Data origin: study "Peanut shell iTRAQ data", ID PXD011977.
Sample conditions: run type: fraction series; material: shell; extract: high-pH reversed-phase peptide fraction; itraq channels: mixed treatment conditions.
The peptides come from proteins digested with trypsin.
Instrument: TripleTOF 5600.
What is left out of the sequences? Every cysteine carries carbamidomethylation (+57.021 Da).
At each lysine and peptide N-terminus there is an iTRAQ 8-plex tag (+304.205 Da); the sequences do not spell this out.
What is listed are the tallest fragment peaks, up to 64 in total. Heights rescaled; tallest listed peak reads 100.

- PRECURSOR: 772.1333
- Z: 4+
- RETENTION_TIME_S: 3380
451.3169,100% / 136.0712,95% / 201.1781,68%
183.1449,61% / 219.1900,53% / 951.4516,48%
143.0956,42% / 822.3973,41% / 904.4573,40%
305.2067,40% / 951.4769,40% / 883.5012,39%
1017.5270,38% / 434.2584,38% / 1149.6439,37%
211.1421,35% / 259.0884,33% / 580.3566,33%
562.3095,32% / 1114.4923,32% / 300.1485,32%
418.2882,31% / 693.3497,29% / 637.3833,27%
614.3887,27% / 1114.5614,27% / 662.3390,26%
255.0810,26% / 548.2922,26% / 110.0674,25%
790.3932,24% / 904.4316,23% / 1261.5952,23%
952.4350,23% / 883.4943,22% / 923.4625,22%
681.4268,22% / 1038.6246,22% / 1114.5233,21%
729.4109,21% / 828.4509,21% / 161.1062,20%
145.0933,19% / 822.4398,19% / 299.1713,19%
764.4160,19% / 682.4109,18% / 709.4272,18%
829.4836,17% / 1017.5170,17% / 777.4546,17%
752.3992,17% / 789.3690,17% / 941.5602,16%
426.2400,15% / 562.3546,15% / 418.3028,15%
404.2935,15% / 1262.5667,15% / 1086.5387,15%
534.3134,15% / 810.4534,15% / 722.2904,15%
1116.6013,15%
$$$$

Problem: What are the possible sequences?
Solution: EQMEEYFIGELDTSAPIFTEK
Match confidence: confident, 99%
Alternative assignments: n/a

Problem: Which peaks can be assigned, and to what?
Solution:
* 434.26 = b1
* 451.32 = y1
* 534.31 = a2
* 562.31 = b2
* 562.35 = y2-H2O
* 580.36 = y2
* 693.35 = b3
* 810.45 = y4-H2O
* 822.40 = b4
* 941.56 = y5
* 951.45 = b5
* 1038.62 = y6
* 1114.49 = b6
* 1261.60 = b7

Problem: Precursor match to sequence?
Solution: The computed m/z is 772.1438; the error is therefore -13.7 ppm.

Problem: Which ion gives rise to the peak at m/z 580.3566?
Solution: You are looking at y2 at m/z 580.3566, which corresponds to the last 2 residues (EK), charge 1+.